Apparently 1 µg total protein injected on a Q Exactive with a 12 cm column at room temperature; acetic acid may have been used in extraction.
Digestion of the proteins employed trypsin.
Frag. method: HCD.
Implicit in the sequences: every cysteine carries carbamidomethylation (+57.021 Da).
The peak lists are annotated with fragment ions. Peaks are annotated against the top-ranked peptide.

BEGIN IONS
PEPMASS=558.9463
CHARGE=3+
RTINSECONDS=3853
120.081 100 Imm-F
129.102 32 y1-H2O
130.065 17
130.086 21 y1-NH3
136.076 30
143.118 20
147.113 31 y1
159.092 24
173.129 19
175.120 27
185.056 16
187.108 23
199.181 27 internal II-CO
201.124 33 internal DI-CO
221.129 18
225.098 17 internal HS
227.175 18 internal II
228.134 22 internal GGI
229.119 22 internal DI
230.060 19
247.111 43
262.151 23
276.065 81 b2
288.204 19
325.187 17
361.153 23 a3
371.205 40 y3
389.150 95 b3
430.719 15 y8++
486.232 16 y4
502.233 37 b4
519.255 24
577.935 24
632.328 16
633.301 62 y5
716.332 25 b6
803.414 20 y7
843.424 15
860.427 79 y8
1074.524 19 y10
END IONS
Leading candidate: CDIIVDVGGIFDHSK (high)
Modifications: only the fixed ones | Calculated mass: 1673.8083 Da | Error: +5.2 ppm | Bonds covered: 11 of 14